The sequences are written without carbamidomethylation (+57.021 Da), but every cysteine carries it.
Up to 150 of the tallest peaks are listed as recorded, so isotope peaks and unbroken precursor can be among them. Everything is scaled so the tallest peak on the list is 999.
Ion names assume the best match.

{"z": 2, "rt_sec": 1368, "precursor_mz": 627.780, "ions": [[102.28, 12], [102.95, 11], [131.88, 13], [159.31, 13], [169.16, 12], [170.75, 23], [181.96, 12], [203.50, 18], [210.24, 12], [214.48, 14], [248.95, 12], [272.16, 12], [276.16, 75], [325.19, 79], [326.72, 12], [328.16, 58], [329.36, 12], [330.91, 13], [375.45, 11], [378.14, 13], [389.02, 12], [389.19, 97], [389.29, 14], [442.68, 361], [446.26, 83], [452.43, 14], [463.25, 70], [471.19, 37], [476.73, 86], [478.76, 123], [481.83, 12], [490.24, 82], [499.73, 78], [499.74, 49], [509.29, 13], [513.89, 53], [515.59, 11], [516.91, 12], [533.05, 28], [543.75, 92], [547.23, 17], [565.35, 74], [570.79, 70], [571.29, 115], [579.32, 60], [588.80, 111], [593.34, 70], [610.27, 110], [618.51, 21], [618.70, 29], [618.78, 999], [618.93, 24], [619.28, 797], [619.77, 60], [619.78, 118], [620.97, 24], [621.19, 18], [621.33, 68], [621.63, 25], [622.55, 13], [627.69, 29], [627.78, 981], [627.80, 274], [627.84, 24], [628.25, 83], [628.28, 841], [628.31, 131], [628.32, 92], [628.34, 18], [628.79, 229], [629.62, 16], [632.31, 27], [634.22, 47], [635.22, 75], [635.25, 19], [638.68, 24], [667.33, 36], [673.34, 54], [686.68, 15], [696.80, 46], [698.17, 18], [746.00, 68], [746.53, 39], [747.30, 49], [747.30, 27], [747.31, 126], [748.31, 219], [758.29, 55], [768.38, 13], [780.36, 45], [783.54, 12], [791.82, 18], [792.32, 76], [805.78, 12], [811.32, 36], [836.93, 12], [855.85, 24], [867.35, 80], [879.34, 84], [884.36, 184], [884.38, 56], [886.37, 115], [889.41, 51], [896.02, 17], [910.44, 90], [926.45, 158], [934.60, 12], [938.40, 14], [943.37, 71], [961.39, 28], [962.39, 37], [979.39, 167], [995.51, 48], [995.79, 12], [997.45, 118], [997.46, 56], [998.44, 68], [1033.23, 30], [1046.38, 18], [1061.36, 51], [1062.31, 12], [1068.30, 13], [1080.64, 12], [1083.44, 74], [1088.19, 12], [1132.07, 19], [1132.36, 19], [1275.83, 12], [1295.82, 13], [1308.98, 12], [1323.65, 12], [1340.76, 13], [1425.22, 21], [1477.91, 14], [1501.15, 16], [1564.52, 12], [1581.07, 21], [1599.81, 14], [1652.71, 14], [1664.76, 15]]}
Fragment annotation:
618.78: precursor-H2O++
619.28: precursor-H2O++ M+1
442.68: y6++
884.36: y6
979.39: b7
619.78: precursor-H2O++ M+2
997.45: y7
490.24: b4-H2O
867.35: y6-NH3
276.16: y2
593.34: a5
621.33: b5
634.22: y4
961.39: b7-H2O
747.30: y5
Likeliest peptide: EQLHLY[Phospho]DTR
Match confidence: 99%
PTMs: phosphorylation on Y6; Chemical formula: C51H80N15O20P; Intensity explained: 31%; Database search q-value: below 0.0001; Species: Homo sapiens

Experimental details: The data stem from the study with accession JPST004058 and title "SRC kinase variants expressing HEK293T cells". The sample was sourced from Homo sapiens. Sample details: strain: HEK293T; material: cell lysate; extract: TiO2 phosphopeptide enrichment. The protease here was trypsin.